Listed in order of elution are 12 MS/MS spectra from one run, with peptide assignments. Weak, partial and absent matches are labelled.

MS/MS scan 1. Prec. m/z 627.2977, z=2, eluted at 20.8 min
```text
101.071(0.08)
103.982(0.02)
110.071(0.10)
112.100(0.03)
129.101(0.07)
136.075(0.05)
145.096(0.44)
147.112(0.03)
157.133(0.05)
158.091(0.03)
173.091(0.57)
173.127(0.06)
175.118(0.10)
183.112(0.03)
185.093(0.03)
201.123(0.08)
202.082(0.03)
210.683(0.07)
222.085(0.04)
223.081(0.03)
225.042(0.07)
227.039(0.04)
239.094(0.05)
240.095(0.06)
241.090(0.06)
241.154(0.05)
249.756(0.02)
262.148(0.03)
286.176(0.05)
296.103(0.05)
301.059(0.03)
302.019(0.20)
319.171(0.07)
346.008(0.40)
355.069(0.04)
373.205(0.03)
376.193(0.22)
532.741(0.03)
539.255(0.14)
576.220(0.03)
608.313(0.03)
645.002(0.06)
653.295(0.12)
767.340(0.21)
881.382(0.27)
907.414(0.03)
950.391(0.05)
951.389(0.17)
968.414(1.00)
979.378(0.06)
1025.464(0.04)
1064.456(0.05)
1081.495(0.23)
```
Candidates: {"TAISNNNYGGSR": "very strong, 99%"}
Formula: C50H80N18O20 | Monoisotopic mass: 1252.5796 Da | Bonds covered: 10 of 11
Peak labels: y(9) (968.414); b(2) (173.091); a(2) (145.096); y(8) (881.382); y(10) (1081.495); y(4) (376.193); y(7) (767.340); y(9)-17 (951.389); y(5) (539.255); y(6) (653.295); y(1) (175.118); int IS (201.123); y(3) (319.171); int IS-28 (173.127); immonium Y (136.075); b(3) (286.176); b(4) (373.205); int SN (202.082); y(10)-17^2 (532.741); y(2) (262.148); int IS-18 (183.112); y(1)-17 (158.091)

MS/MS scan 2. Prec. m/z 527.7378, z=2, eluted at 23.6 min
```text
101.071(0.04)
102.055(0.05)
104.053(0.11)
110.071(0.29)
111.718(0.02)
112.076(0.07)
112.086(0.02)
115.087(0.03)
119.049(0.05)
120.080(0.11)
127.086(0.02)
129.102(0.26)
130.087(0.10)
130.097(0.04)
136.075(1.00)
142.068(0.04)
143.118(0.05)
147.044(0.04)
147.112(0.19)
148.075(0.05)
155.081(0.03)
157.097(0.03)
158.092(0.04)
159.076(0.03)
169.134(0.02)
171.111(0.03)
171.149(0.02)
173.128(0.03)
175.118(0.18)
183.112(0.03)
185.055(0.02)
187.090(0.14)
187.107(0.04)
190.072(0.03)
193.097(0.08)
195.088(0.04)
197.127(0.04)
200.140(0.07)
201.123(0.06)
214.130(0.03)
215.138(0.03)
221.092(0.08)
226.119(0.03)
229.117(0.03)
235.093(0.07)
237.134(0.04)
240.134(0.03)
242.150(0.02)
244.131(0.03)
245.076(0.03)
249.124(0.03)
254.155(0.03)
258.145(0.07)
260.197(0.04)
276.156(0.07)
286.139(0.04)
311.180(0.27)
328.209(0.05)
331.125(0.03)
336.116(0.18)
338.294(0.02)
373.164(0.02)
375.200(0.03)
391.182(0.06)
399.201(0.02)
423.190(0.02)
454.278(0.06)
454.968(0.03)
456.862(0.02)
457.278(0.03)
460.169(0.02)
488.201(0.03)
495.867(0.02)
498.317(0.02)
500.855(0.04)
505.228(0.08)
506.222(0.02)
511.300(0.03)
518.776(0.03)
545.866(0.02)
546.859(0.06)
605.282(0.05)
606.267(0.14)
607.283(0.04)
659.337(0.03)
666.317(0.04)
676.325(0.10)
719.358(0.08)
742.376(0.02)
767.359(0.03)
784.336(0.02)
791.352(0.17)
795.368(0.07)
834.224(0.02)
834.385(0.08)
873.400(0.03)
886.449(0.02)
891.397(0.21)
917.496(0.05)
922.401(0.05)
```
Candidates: {"YGDLTNDEK": "very strong, 99%"}
Formula: C44H67N11O19 | Monoisotopic mass: 1053.4615 Da | Bonds covered: 8 of 8
Peak labels: immonium Y (136.075); y(1)-18 (129.102); y(8) (891.397); y(1) (147.112); b(3) (336.116); y(5) (606.267); y(1)-17 (130.087); y(7) (834.385); b(2) (221.092); a(2) (193.097); y(6) (719.358); y(4) (505.228); y(2)-18 (258.145); y(2) (276.156); y(3) (391.182); immonium E (102.055); int GDL (286.139); int TND (331.125); y(4)-17 (488.201); y(8)-18 (873.400); int TNDE (460.169)

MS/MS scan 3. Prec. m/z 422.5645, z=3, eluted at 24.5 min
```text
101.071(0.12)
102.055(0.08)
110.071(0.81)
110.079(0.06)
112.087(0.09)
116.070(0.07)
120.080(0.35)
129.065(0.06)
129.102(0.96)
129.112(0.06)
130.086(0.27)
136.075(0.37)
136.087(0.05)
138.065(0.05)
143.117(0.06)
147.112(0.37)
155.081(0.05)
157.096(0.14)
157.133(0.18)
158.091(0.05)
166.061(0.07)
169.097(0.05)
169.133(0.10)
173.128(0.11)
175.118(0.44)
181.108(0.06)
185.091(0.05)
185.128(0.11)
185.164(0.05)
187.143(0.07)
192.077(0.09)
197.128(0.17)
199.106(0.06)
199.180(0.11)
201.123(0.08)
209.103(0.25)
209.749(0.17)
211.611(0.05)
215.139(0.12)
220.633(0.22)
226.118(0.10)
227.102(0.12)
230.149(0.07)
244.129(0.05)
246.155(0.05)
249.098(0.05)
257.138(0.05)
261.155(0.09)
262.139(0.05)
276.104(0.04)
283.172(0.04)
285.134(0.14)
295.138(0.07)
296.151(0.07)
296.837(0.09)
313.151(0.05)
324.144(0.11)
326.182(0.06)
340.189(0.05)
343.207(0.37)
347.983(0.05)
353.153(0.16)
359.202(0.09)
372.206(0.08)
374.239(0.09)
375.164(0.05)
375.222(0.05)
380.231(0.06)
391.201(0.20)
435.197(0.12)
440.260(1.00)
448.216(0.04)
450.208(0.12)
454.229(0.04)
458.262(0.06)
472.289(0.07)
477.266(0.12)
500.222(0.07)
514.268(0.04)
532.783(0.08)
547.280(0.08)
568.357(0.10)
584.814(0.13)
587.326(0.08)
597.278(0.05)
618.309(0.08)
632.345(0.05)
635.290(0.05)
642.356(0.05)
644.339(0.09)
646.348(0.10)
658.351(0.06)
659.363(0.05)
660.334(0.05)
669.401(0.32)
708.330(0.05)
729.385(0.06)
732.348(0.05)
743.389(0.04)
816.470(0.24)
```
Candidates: {"PSQHFTKPPAR": "very strong, 99%"}
Formula: C57H88N18O15 | Monoisotopic mass: 1264.6677 Da | Bonds covered: 10 of 10
Peak labels: y(4) (440.260); immonium H (110.071); y(1) (175.118); y(3) (343.207); immonium F (120.080); y(6) (669.401); y(7) (816.470); y(4)^2 (220.633); int SQH (353.153); a(2) (157.096); y(10)^2 (584.814); y(8)^2 (477.266); immonium Q (101.071); b(4) (450.208); y(5) (568.357); immonium R-17 (112.087); y(9)-17^2 (532.783); int SQHF (500.222); b(3)-18 (295.138); y(3)-17 (326.182); immonium R (129.112); b(2) (185.091); b(5) (597.278); y(1)-17 (158.091); y(2) (246.155); b(3) (313.151)

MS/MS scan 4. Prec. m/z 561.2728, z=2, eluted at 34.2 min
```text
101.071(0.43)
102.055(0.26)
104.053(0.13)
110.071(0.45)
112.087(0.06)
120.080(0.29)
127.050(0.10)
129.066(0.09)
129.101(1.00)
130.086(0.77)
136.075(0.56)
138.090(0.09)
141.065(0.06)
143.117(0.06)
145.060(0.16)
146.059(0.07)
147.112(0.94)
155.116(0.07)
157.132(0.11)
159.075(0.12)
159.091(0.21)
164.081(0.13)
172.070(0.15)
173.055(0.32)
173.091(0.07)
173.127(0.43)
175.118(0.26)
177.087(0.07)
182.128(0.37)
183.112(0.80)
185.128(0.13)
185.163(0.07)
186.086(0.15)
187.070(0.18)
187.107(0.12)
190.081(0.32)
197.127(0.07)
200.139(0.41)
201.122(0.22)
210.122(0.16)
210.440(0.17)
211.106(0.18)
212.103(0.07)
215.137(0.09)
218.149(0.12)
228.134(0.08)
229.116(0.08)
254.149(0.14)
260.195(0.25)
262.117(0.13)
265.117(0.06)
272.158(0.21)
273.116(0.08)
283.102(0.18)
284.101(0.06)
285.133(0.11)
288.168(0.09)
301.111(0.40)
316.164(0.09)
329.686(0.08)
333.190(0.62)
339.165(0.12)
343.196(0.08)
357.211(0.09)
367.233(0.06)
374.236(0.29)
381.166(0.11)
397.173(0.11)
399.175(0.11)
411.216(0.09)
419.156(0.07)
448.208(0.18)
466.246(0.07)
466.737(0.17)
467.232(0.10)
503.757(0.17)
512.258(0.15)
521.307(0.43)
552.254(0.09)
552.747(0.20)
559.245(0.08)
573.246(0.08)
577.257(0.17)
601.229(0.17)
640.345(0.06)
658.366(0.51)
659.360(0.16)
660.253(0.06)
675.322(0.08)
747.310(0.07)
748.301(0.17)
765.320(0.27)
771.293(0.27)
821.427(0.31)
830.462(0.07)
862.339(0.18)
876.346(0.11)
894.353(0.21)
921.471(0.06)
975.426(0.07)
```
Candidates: {"N[Deamidated]GQYHFNLK": "very strong, 99%"}
Formula: C51H72N14O15 | Monoisotopic mass: 1120.5302 Da | Bonds covered: 8 of 8
Peak labels: y(1)-18 (129.101); y(1) (147.112); y(1)-17 (130.086); immonium Y (136.075); y(5) (658.366); immonium H (110.071); immonium Q (101.071); y(4) (521.307); b(3) (301.111); b(2) (173.055); y(6) (821.427); y(3) (374.236); immonium F (120.080); y(2) (260.195); precursor-17^2 (552.747); b(3)-18 (283.102); b(7) (862.339); b(6) (748.301); b(5) (601.229); y(8)^2 (503.757); y(7)-17^2 (466.737); a(2) (145.060); int HFNL (512.258); int HFN (399.175); y(3)-17 (357.211); precursor-18^2 (552.254); y(6)^2 (411.216); a(3) (273.116); y(5)^2 (329.686); b(8) (975.426)

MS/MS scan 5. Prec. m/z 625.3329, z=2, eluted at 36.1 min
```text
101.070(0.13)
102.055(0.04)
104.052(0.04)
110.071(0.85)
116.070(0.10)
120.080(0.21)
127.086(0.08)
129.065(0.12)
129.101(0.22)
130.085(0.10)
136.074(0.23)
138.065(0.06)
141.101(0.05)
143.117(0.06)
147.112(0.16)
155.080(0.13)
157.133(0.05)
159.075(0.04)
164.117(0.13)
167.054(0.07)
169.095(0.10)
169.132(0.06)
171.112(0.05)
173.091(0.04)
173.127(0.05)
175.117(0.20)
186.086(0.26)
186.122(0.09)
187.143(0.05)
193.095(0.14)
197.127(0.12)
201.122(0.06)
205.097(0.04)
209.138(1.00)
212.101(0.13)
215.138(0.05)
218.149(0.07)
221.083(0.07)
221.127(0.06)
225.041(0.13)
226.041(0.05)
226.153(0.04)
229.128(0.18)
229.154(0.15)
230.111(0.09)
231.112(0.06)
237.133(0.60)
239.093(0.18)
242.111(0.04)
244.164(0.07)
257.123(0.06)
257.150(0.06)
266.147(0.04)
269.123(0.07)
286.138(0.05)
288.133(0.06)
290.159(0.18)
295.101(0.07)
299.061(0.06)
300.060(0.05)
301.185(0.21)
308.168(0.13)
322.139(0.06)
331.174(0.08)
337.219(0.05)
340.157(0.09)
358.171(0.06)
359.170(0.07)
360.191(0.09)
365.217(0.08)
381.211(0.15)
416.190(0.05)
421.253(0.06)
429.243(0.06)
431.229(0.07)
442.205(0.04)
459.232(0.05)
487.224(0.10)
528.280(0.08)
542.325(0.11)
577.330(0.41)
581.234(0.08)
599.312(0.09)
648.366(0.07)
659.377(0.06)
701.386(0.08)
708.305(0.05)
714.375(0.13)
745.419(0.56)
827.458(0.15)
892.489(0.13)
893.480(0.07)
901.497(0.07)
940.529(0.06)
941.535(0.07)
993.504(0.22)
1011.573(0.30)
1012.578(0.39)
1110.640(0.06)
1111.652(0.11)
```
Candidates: {"GAGATFPAPVYAK": "very strong, 99%"}
Formula: C59H88N14O16 | Monoisotopic mass: 1248.6503 Da | Bonds covered: 10 of 12
Peak labels: y(7) (745.419); y(5) (577.330); b(3) (186.086); immonium Y (136.074); y(1)-18 (129.101); immonium F (120.080); a(4) (229.128); y(1) (147.112); y(3) (381.211); int GAT-18 (212.101); a(2) (101.070); y(8) (892.489); b(2) (129.065); y(1)-17 (130.085); b(6)-18 (487.224); b(5)-18 (340.157); int PVY (360.191); int GAT (230.111); int PAPVYA (599.312); int PAPV (365.217); int PAPVY (528.280); y(2) (218.149); y(6) (648.366); int APVY (431.229); b(5) (358.171); b(4) (257.123); y(2)-17 (201.122); int PAP (266.147)

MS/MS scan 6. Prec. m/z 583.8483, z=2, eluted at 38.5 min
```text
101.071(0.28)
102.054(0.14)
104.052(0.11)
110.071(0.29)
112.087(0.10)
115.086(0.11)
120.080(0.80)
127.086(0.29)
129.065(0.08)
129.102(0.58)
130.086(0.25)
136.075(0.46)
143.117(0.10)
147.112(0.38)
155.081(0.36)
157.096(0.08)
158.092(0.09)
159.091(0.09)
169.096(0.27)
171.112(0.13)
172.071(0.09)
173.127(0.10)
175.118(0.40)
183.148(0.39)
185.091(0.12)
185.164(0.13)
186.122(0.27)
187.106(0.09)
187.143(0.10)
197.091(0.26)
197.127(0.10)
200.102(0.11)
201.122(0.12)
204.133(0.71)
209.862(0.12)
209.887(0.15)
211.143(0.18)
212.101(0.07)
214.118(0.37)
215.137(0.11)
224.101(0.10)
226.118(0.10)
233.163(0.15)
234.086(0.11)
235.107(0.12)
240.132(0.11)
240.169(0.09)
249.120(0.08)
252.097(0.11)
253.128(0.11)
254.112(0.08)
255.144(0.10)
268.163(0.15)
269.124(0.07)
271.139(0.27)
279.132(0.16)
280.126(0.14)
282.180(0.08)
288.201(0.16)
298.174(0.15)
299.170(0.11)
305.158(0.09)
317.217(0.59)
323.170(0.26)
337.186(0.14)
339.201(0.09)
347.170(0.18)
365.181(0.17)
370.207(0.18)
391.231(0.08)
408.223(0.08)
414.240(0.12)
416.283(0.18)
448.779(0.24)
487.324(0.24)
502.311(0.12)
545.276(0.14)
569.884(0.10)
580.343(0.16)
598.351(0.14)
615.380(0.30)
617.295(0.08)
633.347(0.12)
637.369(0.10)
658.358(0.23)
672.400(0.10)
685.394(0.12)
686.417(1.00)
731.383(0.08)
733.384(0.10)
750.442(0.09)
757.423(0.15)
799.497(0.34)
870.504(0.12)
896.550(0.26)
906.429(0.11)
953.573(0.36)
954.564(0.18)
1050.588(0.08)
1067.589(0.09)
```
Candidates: {"VNGPIAQAVLGK": "very strong, 99%"}
Formula: C52H91N15O15 | Monoisotopic mass: 1165.6819 Da | Bonds covered: 10 of 11
Peak labels: y(7) (686.417); y(2) (204.133); y(3) (317.217); y(1)-18 (129.102); y(1) (147.112); b(2) (214.118); y(10) (953.573); y(8) (799.497); y(6) (615.380); immonium Q (101.071); a(2) (186.122); b(3) (271.139); y(9) (896.550); b(2)-17 (197.091); y(1)-17 (130.086); y(9)^2 (448.779); y(5) (487.324); y(4) (416.283); int AQAV (370.207); int PIAQAV (580.343); int GPI (268.163); y(6)-17 (598.351); int QAV (299.170); b(3)-18 (253.128); y(2)-17 (187.106); int GPIA (339.201); b(3)-17 (254.112); int PIA (282.180); y(11)-17 (1050.588); int NGP (269.124)

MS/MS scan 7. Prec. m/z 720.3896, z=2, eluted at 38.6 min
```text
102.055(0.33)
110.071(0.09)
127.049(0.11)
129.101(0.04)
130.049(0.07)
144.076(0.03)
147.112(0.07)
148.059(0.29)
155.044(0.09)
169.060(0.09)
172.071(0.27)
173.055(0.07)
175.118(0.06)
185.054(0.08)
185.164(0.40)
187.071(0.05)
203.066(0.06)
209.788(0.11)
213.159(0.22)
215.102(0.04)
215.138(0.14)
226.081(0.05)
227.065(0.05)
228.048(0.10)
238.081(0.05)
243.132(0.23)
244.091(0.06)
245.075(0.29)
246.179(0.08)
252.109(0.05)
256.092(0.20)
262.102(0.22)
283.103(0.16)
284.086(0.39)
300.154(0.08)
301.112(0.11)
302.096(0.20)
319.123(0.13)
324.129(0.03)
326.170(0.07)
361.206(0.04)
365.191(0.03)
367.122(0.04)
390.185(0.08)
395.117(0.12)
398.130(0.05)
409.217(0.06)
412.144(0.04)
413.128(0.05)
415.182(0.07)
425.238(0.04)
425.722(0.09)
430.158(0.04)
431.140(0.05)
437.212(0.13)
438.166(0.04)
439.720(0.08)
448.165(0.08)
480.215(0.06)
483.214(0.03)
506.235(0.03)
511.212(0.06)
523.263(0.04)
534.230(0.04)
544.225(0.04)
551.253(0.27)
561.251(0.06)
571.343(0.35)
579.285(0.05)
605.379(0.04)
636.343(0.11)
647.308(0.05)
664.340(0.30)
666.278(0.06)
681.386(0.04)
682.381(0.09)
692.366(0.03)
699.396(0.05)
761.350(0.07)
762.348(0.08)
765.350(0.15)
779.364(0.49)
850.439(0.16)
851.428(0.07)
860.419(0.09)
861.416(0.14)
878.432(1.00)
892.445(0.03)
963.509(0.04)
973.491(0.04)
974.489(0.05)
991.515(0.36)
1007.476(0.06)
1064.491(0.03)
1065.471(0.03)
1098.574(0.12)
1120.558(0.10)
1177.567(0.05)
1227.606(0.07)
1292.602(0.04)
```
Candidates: {"VLEN[Deamidated]GNIQPLDVK": "moderate, 70%", "VLENGN[Deamidated]IQPLDVK": "very weak, 10%"}
Peak labels, taking the likeliest candidate: a(2) (185.164); y(5) (571.343); immonium E (102.055); b(2) (213.159); y(10) (1098.574); y(6)-17 (682.381); y(2) (246.179); y(1) (147.112); b(8)-18 (851.428); y(11) (1227.606); b(11)-17 (1177.567); y(6) (699.396); y(3) (361.206); y(1)-18 (129.101); y(6)-18 (681.386)

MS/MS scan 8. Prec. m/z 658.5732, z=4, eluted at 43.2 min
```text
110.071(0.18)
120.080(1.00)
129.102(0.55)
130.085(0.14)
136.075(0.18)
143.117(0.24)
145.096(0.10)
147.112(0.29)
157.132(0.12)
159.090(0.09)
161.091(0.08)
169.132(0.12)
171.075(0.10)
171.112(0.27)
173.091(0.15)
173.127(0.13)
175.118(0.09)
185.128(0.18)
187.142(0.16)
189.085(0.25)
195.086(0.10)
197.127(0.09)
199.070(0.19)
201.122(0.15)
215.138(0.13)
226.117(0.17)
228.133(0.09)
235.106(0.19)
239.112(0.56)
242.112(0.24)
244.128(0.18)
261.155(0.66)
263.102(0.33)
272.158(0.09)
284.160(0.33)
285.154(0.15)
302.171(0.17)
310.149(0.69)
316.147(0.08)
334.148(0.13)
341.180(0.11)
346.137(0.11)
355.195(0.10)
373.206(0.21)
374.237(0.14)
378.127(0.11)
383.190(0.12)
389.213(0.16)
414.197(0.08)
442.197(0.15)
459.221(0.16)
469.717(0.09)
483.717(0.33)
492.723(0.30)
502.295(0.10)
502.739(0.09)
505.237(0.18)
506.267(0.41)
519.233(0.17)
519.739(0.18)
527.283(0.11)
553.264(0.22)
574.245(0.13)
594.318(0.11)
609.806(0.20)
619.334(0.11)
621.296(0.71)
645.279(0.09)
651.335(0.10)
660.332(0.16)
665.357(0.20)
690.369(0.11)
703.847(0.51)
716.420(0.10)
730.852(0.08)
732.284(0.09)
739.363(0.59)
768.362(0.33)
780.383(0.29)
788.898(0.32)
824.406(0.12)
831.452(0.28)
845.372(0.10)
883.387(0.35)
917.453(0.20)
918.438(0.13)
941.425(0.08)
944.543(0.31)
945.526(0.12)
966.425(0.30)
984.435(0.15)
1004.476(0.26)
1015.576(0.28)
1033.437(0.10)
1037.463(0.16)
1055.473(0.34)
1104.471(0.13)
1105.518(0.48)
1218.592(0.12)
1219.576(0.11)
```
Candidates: {"THAPVDFDTN[Deamidated]VASTIVSHDAGYIAK as its M+1 isotope": "moderate, 75%"}
Peak labels: immonium F (120.080); b(6) (621.296); b(3) (310.149); b(2) (239.112); y(1)-18 (129.102); b(5) (506.267); b(8) (883.387); b(9)-18^2 (483.717); b(7) (768.362); int STI-18 (284.160); b(9)^2 (492.723); b(9)-18 (966.425); y(1) (147.112); int ASTI (373.206); immonium Y (136.075); immonium H (110.071); int STI (302.171); int PVDF (459.221); b(9) (984.435); y(2)-17 (201.122); b(8)^2 (442.197); y(1)-17 (130.085); int PVDFD (574.245); int APVD (383.190); int DFD (378.127); int TN[Deamidated]V (316.147)

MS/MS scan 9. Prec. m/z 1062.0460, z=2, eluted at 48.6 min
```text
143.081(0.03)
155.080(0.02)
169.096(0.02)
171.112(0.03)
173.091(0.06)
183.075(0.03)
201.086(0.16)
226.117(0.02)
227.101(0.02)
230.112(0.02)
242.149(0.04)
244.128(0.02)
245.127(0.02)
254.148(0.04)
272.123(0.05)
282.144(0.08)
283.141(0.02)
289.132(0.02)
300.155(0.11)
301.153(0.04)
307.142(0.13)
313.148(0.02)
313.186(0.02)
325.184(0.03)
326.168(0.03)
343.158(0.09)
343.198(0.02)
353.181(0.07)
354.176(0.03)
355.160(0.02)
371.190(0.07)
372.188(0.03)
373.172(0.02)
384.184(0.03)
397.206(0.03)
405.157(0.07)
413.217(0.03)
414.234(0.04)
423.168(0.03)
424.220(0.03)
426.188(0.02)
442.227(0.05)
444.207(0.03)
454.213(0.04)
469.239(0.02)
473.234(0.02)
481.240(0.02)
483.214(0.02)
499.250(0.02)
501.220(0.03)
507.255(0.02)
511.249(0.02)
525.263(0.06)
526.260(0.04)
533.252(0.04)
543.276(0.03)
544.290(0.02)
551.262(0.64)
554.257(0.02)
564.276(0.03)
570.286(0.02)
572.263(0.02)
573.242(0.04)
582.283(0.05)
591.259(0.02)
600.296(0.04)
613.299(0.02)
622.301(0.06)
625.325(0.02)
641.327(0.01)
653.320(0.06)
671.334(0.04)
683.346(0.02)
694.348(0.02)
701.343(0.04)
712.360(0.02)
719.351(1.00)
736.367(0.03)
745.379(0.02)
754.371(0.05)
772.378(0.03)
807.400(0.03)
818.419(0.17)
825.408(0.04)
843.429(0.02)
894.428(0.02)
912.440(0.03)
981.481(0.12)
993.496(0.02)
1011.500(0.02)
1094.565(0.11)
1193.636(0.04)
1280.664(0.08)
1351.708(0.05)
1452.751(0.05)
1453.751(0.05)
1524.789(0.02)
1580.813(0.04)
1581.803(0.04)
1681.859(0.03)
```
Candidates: unidentified

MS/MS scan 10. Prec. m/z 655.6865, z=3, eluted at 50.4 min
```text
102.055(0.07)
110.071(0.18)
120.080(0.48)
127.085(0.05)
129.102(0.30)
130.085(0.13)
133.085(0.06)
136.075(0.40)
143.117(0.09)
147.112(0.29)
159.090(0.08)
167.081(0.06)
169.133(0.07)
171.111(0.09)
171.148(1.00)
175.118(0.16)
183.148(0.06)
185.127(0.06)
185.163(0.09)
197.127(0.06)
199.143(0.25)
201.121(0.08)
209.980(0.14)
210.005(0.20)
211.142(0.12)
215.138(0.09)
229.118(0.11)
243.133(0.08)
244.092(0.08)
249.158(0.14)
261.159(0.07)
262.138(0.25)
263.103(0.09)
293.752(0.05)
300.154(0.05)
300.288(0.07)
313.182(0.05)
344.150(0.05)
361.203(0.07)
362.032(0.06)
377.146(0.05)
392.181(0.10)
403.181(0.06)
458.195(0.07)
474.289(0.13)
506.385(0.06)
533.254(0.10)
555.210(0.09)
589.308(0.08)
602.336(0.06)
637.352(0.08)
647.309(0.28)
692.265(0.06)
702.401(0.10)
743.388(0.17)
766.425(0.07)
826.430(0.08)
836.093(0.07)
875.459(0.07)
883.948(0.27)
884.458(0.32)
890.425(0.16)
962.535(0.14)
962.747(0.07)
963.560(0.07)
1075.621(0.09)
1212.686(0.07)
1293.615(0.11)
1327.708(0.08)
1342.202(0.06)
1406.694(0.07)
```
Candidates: {"VVSGGTHN[Deamidated]HLFLLDLVDK": "strong, 95%"}
Formula: C89H141N23O27 | Monoisotopic mass: 1964.0367 Da | Bonds covered: 11 of 17
Peak labels: a(2) (171.148); immonium F (120.080); y(16)^2 M+1 (884.458); y(1)-18 (129.102); y(1) (147.112); y(16)^2 (883.948); y(2) (262.138); b(2) (199.143); immonium H (110.071); b(9) (890.425); y(8) (962.535); y(4) (474.289); y(1)-17 (130.085); int LD (229.118); y(6) (702.401); y(9) (1075.621); int LD-28 (201.121); y(11) (1327.708); y(5) (589.308); y(3) (361.203); y(10) (1212.686); int LF (261.159)

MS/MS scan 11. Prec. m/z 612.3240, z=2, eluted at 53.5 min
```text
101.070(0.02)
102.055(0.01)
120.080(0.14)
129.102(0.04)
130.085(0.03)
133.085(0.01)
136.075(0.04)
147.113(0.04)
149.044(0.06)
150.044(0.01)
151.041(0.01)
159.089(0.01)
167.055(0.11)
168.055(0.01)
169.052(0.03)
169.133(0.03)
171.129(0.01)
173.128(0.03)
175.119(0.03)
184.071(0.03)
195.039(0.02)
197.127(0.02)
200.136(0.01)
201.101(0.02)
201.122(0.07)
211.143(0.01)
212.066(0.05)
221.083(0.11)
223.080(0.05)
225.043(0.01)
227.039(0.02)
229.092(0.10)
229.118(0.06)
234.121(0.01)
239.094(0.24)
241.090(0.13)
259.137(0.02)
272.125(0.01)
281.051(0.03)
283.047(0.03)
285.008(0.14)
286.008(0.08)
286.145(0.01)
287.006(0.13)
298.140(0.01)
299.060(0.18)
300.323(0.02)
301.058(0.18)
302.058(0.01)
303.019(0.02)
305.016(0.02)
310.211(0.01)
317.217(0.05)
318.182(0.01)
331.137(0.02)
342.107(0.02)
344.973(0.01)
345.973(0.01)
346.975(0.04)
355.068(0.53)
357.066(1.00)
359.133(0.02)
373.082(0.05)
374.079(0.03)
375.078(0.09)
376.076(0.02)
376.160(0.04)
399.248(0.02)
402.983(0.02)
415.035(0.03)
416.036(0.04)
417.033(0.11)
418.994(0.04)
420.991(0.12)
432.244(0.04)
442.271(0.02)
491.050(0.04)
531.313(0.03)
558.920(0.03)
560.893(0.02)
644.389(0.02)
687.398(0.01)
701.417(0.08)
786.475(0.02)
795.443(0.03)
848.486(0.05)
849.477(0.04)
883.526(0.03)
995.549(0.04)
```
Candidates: {"NNFFGLVDGLK": "strong, 90%"}
Formula: C57H86N14O16 | Monoisotopic mass: 1222.6346 Da | Bonds covered: 7 of 10
Peak labels: immonium F (120.080); b(2) (229.092); y(7) (701.417); y(3) (317.217); b(2)-17 (212.066); y(8) (848.486); y(1)-18 (129.102); b(3) (376.160); y(1) (147.113); y(9) (995.549); y(4) (432.244); y(5) (531.313); y(1)-17 (130.085); b(3)-17 (359.133)

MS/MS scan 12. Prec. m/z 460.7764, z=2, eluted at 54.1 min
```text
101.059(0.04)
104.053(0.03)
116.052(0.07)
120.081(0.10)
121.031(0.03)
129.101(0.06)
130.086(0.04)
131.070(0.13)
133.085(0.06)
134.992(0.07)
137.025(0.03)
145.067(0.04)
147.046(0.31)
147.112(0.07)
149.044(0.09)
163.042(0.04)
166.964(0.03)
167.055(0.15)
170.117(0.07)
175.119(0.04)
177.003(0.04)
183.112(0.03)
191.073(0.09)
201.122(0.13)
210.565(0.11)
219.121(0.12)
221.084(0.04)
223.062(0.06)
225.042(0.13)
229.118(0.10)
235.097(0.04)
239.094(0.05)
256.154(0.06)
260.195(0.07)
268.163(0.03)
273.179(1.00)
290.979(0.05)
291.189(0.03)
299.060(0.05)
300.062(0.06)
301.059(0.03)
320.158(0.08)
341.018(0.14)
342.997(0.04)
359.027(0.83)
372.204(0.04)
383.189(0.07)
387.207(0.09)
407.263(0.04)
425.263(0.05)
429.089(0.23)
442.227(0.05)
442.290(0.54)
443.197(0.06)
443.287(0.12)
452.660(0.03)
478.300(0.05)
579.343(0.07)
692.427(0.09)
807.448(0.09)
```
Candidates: {"LDITAFLK": "strong, 90%"}
Formula: C44H73N9O12 | Monoisotopic mass: 919.5379 Da | Bonds covered: 7 of 7
Peak labels: a(2) (201.122); b(2) (229.118); immonium F (120.081); y(7) (807.448); y(6) (692.427); y(1) (147.112); y(2) (260.195); y(5) (579.343); y(1)-18 (129.101); y(4) (478.300); y(1)-17 (130.086); y(3) (407.263)

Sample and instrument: Digested with trypsin. The experiment used Q Exactive HF-X as its mass spectrometer.